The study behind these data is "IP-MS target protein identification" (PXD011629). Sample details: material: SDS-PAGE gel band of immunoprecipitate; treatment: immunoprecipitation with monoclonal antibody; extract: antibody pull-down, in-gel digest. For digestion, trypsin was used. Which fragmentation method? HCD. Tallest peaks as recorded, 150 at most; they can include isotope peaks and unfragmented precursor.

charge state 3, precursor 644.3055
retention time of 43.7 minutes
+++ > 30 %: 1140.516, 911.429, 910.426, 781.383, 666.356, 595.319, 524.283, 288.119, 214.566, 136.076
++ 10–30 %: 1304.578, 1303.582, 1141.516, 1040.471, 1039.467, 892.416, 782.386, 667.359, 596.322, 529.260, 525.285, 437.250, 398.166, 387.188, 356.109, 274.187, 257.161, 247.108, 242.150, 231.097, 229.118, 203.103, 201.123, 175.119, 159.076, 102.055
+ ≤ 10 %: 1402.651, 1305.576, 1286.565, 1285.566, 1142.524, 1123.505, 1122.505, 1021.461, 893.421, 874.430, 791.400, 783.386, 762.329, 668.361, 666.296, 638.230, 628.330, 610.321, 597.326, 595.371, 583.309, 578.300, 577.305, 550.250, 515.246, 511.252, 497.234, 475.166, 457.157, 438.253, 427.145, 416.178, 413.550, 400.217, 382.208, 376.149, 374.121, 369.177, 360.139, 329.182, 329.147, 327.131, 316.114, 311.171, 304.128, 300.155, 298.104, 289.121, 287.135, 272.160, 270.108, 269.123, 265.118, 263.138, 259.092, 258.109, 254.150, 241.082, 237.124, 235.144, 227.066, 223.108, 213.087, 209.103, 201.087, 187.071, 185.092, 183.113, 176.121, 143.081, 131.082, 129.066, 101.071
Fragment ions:
101.071 a2
102.055 imm(E)
129.066 b2
131.082 internal SA-CO
136.076 imm(Y)
143.081 internal AA
159.076 internal SA
175.119 y1
176.121 y1 isotope
183.113 internal IS-H2O
187.071 internal DA
201.087 internal AE
201.123 internal IS
203.103 internal TE-CO
213.087 internal TE-H2O
229.118 internal EV
231.097 internal TE
235.144 internal VY-CO
237.124 internal YT-CO
241.082 internal EE-H2O
242.150 b3
247.108 internal YT-H2O
254.150 internal AIS-H2O
257.161 y2-NH3
258.109 internal DAA
259.092 internal EE
263.138 internal VY
265.118 internal YT
270.108 internal SAE-H2O
272.160 internal AIS
274.187 y2
288.119 internal SAE
289.121 internal SAE isotope
298.104 internal EDA-H2O
300.155 internal AEV
311.171 b4-H2O
316.114 internal EDA
329.182 b4
356.109 internal EED-H2O
360.139 internal TEE
374.121 internal EED
382.208 b5-H2O
387.188 internal SAEV
400.217 b5
437.250 y3
438.253 y3 isotope
475.166 internal TEED
511.252 b6-H2O
524.283 y4
525.285 y4 isotope
529.260 b6
577.305 y5-H2O
595.319 y5
596.322 y5 isotope
597.326 y5 2nd isotope
610.321 b7-H2O
628.330 b7
666.356 y6
667.359 y6 isotope
668.361 y6 2nd isotope
781.383 y7
782.386 y7 isotope
783.386 y7 2nd isotope
791.400 b8
874.430 b9-H2O
892.416 y8-H2O
893.421 y8-H2O isotope
910.426 y8
911.429 y8 isotope
1021.461 y9-H2O
1039.467 y9
1040.471 y9 isotope
1122.505 y10-H2O
1123.505 y10-H2O isotope
1140.516 y10
1141.516 y10 isotope
1142.524 y10 2nd isotope
1285.566 y11-H2O
1286.565 y11-H2O isotope
1303.582 y11
1304.578 y11 isotope
1305.576 y11 2nd isotope
1402.651 y12
Peptide call: GAISAEVYTEEDAASYVR (0.99)
Chemical formula: C83H127N21O32
Bond coverage: 16 of 17
Neutral mass: 1929.895 Da